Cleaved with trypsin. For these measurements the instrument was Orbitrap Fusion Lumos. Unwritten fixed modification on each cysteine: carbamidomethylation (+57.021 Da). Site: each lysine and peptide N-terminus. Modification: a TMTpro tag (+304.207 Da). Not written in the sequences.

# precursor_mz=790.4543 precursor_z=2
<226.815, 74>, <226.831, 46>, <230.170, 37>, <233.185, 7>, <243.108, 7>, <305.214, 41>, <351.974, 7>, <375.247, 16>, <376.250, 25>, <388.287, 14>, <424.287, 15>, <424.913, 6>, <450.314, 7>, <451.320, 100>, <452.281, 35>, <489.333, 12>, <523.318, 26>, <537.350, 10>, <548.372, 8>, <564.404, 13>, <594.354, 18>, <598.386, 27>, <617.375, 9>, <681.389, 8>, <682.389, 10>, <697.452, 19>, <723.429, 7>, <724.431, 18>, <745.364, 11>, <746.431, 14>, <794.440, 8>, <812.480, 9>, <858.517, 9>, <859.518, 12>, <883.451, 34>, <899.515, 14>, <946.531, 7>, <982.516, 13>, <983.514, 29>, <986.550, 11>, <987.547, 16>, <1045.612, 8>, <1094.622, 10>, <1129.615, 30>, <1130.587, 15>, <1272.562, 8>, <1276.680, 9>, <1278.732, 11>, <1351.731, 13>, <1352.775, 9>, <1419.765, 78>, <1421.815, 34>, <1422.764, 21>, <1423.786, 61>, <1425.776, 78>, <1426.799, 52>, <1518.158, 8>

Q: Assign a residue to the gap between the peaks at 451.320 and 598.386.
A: A gap of 147.066 fits phenylalanine (F), residue mass 147.068.

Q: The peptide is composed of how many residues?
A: 9 residues long.

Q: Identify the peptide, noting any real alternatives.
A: FAASSDVFK
Estimated probability: 0.99

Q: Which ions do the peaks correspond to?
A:
305.214 whole tag
424.287 a1
451.320 y1
452.281 b1
523.318 b2
594.354 b3
598.386 y2
681.389 b4
697.452 y3
812.480 y4
883.451 b6
899.515 y5
982.516 b7
986.550 y6